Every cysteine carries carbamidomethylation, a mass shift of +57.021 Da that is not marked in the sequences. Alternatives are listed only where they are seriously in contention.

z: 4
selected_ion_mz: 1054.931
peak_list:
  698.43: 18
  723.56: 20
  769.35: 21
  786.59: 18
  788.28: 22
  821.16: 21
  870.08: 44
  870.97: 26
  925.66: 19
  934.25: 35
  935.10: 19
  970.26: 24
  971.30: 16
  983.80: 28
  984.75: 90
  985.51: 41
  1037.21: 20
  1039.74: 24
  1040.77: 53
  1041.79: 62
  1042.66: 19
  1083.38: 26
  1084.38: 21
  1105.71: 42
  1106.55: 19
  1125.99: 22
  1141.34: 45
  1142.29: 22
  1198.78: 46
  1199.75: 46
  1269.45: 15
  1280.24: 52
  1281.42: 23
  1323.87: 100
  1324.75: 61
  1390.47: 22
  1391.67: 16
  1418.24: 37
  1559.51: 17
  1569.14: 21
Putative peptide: EHESEENDIGENGMSYDAELTQYENAEDMARPEEER
Est. probability: 0.90
Not ruled out: n/a
Modified residues: none | Calculated monoisotopic mass: 4215.7029 Da | Share of listed intensity explained: 48% | Observed mass: 4215.695 Da | Residues the ladder does not order: E1-D8, G10-E11, N12-M14, E19-L20, E24-R36
Interpreted peaks: y22(2+) = 1323.87 | y16(2+) = 984.75 | y21(2+) = 1280.24 | y20(2+) = 1198.78 | y19(2+) = 1141.34 | y14(2+) = 870.08 | y18(2+) = 1105.71 | y15(2+) = 934.25 | y25(3+) = 983.80 | b9 = 1083.38 | b8 = 970.26 | y13(2+) = 788.28 | b9 13C = 1084.38 | b14(2+) = 786.59 | b8 13C = 971.30 | b11 = 1269.45

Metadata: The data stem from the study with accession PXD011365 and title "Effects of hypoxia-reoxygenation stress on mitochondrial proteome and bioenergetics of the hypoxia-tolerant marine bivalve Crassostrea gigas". The sample was sourced from Magallana gigas. Recorded for this sample: material: gill mitochondria; extract: phosphoprotein-enriched mitochondrial proteins. The digest was prepared with trypsin. Fragments were measured at unit resolution, so match them within 0.5 m/z.